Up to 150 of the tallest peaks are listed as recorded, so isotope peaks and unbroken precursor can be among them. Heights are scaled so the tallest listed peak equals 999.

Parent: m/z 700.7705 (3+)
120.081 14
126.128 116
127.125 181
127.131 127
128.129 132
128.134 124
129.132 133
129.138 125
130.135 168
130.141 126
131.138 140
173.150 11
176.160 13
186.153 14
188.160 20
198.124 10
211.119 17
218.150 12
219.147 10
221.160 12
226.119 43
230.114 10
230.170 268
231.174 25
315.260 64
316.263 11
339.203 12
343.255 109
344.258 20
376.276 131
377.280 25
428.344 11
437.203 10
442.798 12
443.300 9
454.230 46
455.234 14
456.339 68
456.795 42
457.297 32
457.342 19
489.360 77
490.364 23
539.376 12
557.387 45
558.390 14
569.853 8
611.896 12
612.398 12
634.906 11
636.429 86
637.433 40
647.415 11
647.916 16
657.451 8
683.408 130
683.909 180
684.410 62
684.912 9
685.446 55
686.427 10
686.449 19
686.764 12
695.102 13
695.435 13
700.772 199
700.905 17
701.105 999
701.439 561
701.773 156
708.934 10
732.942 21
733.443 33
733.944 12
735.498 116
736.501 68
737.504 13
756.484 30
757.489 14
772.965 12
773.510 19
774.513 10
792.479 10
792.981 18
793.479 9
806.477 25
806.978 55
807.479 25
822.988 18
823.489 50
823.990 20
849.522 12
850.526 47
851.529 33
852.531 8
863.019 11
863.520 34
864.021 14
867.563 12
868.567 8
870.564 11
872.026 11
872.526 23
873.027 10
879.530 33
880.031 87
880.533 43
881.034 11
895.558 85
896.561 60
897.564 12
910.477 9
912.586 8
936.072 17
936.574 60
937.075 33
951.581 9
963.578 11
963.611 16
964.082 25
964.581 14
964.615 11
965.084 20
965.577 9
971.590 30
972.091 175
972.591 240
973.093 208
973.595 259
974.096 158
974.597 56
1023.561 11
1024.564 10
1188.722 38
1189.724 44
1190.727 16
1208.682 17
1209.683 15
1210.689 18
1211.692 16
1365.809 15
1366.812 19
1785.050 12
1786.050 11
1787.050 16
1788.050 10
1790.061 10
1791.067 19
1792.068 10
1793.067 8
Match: (+229.16)-LLTQARPQLDVFLK(+229.16)
Certainty: almost certain, 99%
Mods: a TMT 6/10/11-plex tag on the N-terminus and a TMT 6/10/11-plex tag on K14; Chemical formula: C92[13C]8H168N22[15N]2O24; Monoisotopic mass: 2099.2872 Da; Mass error: +1.2 ppm; Bond coverage: 12 of 13; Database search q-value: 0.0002; Organism: Drosophila melanogaster; Measured neutral mass: 2099.290 Da
Identified fragments: {"230.170": "cleaved tag", "700.772": "precursor 3+", "127.125": "reporter", "683.909": "b(10) 2+ 13C", "130.135": "reporter", "131.138": "reporter", "129.132": "reporter", "128.129": "reporter", "376.276": "y(1)", "683.408": "b(10) 2+", "127.131": "reporter", "130.141": "reporter", "129.138": "reporter", "128.134": "reporter", "126.128": "reporter", "735.498": "y(4)", "343.255": "b(1)", "636.429": "y(3)", "895.558": "b(6)-NH3", "489.360": "y(2)", "456.339": "b(2)", "736.501": "y(4) 13C", "315.260": "a(1)", "684.410": "b(10) 2+ 13C2", "896.561": "b(6)-NH3 13C", "685.446": "b(4)", "850.526": "y(5)", "454.230": "internal PQLD", "557.387": "b(3)", "1189.724": "y(8) 13C", "226.119": "internal PQ", "456.795": "b(6) 2+", "637.433": "y(3) 13C", "1188.722": "y(8)", "851.529": "y(5) 13C", "879.530": "y(13) 2+", "733.443": "b(11) 2+ 13C", "457.297": "b(6) 2+ 13C", "756.484": "b(5)", "806.477": "b(12) 2+", "231.174": "cleaved tag 13C", "377.280": "y(1) 13C", "490.364": "y(2) 13C", "732.942": "b(11) 2+", "344.258": "b(1) 13C", "1366.812": "b(10) 13C", "457.342": "b(2) 13C", "686.449": "b(4) 13C", "822.988": "y(12) 2+", "963.611": "y(6)", "1190.727": "y(8) 13C2", "1365.809": "b(10)", "455.234": "internal PQLD 13C", "558.390": "b(3) 13C", "120.081": "F immonium", "757.489": "b(5) 13C", "695.435": "precursor-NH3 3+ 13C", "695.102": "precursor-NH3 3+", "737.504": "y(4) 13C2", "539.376": "b(3)-H2O", "897.564": "b(6)-NH3 13C2", "733.944": "b(11) 2+ 13C2", "339.203": "internal PQL", "316.263": "a(1) 13C", "863.019": "b(13) 2+", "964.615": "y(6) 13C", "428.344": "a(2)", "198.124": "internal PQ-CO", "230.114": "internal TQ", "684.912": "b(10) 2+ 13C3", "852.531": "y(5) 13C2", "657.451": "a(4)", "912.586": "b(6)"}

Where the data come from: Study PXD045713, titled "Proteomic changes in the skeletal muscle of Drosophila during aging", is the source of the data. Biological source: Drosophila melanogaster. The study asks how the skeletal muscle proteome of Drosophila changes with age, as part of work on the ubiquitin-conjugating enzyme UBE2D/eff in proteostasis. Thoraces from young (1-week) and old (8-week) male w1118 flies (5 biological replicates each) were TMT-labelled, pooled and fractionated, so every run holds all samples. The sample: run type: fraction series; strain: w1118; material: thorax (skeletal muscle), male; mixed conditions: age 1 week and 8 weeks; fraction: 15. The peptides come from proteins digested with trypsin. Spectra were acquired by HCD fragmentation; the instrument was Orbitrap Fusion.